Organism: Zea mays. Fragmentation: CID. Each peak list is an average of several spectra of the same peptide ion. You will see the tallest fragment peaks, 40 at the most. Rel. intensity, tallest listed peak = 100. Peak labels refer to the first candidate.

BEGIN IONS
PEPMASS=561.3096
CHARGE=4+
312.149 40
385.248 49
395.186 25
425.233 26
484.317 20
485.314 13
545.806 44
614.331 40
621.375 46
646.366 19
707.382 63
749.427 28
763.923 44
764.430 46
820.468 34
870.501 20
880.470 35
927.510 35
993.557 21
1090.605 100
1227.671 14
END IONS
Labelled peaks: int PDV (312.149); y3 (385.248); int PDVI (425.233); y4 (484.317); y4+i (485.314); y9^2 (545.806); y10^2 (614.331); y5 (621.375); y12^2 (707.382); y6 (749.427); y13^2 (763.923); y13^2+i (764.430); y14^2 (820.468); y7 (880.470); y16^2 (927.510); y8 (993.557); y9 (1090.605); y10 (1227.671)
Candidates, best first:
1. YQPDVIISVHPLMQHVPLR (0.99)
Elemental formula: C103H164N28O26S; Monoisotopic mass: 2241.2092 Da; Matched intensity: 91%; Bonds covered: 12 of 18; Stretches of unproven order: Y1-P3, D4-V5, S8-V9, P17-R19